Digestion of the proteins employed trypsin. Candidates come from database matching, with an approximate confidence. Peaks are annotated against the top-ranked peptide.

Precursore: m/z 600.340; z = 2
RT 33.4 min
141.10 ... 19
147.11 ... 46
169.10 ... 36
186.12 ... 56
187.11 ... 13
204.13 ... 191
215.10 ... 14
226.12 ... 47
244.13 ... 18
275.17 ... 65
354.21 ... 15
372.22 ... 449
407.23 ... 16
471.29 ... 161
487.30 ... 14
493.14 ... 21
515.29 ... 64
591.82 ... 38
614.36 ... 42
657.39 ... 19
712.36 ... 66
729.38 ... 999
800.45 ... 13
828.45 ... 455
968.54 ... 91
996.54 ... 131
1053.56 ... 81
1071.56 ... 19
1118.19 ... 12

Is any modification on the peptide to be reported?
No.

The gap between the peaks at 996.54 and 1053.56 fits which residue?
With a residue mass of 57.02, glycine (G) matches the gap of 57.02.

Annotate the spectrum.
147.11 is y1 +K; 204.13 is y2 +G; 275.17 is y3 +A; 372.22 is y4 +P; 471.29 is y5 +V; 515.29 is b5; 614.36 is b6 +V; 729.38 is b7 +D; 828.45 is b8 +V; 996.54 is b10 +PA; 1053.56 is b11 +G; 186.12 is y2-H2O; 187.11 is y2-NH3; 354.21 is y4-H2O; 712.36 is b7-NH3; 487.30 is a5; 968.54 is a10; 591.82 is prec-NH3 2+; 141.10 is internal-PA-CO; 169.10 is internal-PA; 215.10 is internal-VD; 226.12 is internal-PAG

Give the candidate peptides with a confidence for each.
RTGSIVDVPAGK
How sure: very strong, 99%

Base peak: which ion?
m/z 729.38 is due to b7, that is, the first 7 residues (RTGSIVD), charge 1+.

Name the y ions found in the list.
y1, y2, y3, y4 and y5.

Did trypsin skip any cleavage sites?
1 altogether: after R1.

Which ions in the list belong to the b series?
b5, b6, b7, b8, b10 and b11.